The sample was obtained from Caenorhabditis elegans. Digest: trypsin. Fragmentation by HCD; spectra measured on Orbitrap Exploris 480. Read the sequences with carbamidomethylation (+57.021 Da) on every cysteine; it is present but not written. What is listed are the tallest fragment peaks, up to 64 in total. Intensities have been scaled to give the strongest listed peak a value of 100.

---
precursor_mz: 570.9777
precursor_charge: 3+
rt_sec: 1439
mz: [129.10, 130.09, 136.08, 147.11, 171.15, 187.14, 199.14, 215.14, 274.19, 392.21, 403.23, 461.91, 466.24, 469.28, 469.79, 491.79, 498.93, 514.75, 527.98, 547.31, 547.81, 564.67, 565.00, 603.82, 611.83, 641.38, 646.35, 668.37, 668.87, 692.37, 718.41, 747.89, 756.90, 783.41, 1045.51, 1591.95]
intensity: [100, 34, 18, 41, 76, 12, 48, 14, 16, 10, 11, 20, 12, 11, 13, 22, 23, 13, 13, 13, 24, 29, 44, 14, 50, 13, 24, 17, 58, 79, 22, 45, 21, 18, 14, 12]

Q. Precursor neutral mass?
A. Result 1709.911 Da; calc: (m/z − 1.00728) × 3.

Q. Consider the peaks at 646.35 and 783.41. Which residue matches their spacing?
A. Subtraction gives 137.06, which matches the residue mass of histidine (H) (137.06).

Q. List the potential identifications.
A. {"VVEPLKDFHKDEVR": 0.99}

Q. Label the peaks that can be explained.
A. 692.37 [y11++], 171.15 [a2], 199.14 [b2], 747.89 [y12-H2O++], 646.35 [y5], 756.90 [y12++], 783.41 [y6], 274.19 [y2], 1045.51 [y8], 514.75 [y8-NH3++], 403.23 [y3], 392.21 [y6++]

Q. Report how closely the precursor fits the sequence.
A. Theoretical m/z 570.9773; mass error +0.7 ppm.

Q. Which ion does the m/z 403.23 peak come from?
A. m/z 403.23, ion y3, the last 3 residues (EVR), charge 1+.

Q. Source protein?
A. Probable GMP synthase [glutamine-hydrolyzing] (gmps-1, Q09580), residues 433 to 446.